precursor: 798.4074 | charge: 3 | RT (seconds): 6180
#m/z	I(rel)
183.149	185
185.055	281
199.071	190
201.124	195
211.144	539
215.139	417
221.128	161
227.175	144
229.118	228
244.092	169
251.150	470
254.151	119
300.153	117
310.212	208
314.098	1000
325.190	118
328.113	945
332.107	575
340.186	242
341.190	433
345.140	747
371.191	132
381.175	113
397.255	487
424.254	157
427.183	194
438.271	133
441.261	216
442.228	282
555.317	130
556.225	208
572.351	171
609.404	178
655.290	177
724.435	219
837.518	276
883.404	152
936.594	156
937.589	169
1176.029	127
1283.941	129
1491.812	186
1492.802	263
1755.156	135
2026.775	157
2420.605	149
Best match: DSELTQDLPDDVEVIDLVHLK, fairly high
Formula: C104H169N25O39; Theoretical neutral mass: 2392.2010 Da; Error: -0.2 ppm; Intensity explained: 48%; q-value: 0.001; Protein match: Protein phosphatase 1 regulatory subunit SDS22 (SDS22, P36047); Location: 33-53; Peptide ends: one end was not made by the enzyme; Order not fixed by the main ion series: D1-E3, L4-L8, P9-E13, L17-V18, H19-K21
Peak assignments: 314.098 (b3-H2O), 328.113 (PDD internal), 345.140 (TQD internal), 332.107 (b3), 397.255 (y3), 185.055 (b2-H2O), 837.518 (y7), 1492.802 (y13 isotope), 724.435 (y6), 556.225 (PDDVE internal), 427.183 (b4-H2O), 1491.812 (y13), 609.404 (y5), 655.290 (PDDVEV internal), 936.594 (y8)

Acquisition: The sample under study is from Saccharomyces cerevisiae. Conditions of this sample: medium: YPD. The protease here was trypsin. Mass spectrometer used: Q Exactive HF.